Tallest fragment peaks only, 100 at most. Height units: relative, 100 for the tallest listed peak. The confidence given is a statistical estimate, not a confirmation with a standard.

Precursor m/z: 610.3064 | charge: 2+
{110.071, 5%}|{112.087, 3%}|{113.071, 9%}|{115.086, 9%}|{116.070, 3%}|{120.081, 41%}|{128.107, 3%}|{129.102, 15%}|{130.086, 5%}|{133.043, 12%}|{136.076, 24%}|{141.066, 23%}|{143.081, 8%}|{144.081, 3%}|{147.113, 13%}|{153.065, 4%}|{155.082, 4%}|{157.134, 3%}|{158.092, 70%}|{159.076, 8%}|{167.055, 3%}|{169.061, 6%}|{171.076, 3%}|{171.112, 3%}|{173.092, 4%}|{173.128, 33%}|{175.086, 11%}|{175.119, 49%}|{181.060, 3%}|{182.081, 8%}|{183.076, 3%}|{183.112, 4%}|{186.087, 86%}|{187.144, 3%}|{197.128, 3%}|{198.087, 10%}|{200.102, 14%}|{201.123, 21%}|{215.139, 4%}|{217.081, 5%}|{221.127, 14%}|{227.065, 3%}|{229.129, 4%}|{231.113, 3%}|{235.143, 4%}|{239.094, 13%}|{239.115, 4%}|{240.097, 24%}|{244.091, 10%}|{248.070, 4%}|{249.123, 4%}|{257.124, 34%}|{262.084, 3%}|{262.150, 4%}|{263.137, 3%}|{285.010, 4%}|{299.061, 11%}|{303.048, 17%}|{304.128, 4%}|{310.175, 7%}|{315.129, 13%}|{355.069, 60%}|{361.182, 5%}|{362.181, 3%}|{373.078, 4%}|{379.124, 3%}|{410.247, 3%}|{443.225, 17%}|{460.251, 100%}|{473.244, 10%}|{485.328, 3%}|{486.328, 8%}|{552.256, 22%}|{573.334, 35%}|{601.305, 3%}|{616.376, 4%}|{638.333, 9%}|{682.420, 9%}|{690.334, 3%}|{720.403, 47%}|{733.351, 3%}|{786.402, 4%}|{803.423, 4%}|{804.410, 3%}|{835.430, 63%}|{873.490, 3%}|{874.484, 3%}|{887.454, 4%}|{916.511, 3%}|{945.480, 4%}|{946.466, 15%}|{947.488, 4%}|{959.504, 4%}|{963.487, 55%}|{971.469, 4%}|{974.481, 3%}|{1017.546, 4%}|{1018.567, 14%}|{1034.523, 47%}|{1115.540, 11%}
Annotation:
175.119	y1
262.150	y2
460.251	y4
573.334	y5
720.403	y6
835.430	y7
963.487	y8
1034.523	y9
186.087	b2
257.124	b3
443.225	y4-NH3
945.480	y8-H2O
946.466	y8-NH3
473.244	y8-H2O++
169.061	b2-NH3
239.115	b3-H2O
240.097	b3-NH3
158.092	a2
229.129	a3
601.305	precursor-H2O++
115.086	internal AA-CO
143.081	internal AA
200.102	internal AQ
244.091	internal QD
315.129	internal AQD
112.087	immonium R-NH3
120.081	immonium F
Possible identities:
#1 NAAQDFLPTSR (99%)
Formula: C52H82N16O18; Share of listed intensity explained: 58%; Backbone bonds with an ion: 8 of 10; Protein match: von Willebrand factor A domain-containing protein 7 (VWA7, Q9Y334); Residues: 111-121; Species: Homo sapiens; Neutral mass: 1218.598 Da

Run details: The origin of the sample is Homo sapiens. The study characterises the normal human urinary proteome and endogenous peptidome as a reference for biomarker discovery. Urine from six healthy individuals was separated by ultrafiltration into a protein fraction and an endogenous peptide fraction, which were each fractionated and analysed by LC-MS/MS in duplicate injections. The sample: material: urine; clinical group: healthy; extract: protein fraction (ultrafiltration retentate, digested); fraction: fraction 3-5; method: LC-MS/MS, Q Exactive. For these spectra the fragmentation method was HCD.